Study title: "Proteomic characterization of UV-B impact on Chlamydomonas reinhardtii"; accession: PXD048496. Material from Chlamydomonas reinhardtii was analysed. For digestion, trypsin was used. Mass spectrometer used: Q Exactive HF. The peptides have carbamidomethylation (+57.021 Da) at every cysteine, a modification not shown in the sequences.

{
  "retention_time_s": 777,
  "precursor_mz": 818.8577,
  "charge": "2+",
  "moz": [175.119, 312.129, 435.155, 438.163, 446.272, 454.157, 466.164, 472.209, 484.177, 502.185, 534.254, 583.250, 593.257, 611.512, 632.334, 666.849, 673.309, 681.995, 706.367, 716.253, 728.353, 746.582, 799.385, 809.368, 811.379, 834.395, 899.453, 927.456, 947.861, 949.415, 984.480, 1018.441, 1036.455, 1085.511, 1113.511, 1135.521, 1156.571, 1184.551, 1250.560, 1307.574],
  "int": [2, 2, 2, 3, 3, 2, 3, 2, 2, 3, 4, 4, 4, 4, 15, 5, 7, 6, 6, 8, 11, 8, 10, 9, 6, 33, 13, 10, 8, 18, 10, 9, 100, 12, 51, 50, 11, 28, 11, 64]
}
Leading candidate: GSGGAGDVSDSDGESALR
Confidence in the match: very strong
Chemical formula: C62H101N21O31; Monoisotopic mass: 1635.6972 Da; Share of listed intensity explained: 57%; Cleavages seen: 9 of 17; From protein: VTT domain-containing protein (CHLRE_16g690350v5, A0A2K3CU74)
Matched peaks: [(1036.455, "y10"), (1307.574, "y13"), (1135.521, "y11"), (834.395, "y8"), (949.415, "y9"), (632.334, "y6"), (1250.560, "y12"), (1018.441, "y10-18"), (583.250, "b8-18"), (502.185, "b7"), (446.272, "y4"), (484.177, "b7-18"), (175.119, "y1"), (312.129, "b5-18")]